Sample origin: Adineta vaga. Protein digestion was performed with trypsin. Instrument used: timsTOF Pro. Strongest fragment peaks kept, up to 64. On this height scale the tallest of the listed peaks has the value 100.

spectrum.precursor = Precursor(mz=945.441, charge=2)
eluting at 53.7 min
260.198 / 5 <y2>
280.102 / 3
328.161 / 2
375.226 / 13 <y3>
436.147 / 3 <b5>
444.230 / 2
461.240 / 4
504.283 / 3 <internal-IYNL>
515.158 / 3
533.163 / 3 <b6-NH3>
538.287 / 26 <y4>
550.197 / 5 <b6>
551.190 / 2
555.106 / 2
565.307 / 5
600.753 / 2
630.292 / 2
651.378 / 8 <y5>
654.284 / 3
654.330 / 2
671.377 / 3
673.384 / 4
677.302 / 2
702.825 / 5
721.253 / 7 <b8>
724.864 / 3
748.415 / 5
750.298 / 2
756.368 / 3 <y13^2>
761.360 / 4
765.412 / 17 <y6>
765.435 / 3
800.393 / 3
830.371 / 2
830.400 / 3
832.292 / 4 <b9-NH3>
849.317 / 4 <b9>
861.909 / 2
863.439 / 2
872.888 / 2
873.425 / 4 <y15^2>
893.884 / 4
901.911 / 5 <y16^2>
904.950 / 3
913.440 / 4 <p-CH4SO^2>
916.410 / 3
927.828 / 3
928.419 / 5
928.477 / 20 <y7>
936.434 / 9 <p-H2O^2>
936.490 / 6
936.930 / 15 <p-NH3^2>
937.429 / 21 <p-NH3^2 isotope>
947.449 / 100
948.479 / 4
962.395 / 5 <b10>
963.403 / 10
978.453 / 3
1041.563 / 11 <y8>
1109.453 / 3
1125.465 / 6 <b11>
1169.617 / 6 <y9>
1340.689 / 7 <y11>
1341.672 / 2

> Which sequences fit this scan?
{"SGM(+15.99)SGNGNQIYNLYN(+0.98)LK": "near certain"}

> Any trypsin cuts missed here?
None present.

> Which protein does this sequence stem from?
BNR repeat-containing family member (JYZ213_LOCUS12554, A0A819SHB1, Adineta steineri), residues 164 to 180 (other genes whose proteins hold it: 3).

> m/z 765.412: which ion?
The peak at m/z 765.412 is y6: the last 6 residues (NLYNLK), charge 1+.

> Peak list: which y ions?
y2, y3, y4, y5, y6, y7, y8, y9, y11, y13, y15 and y16.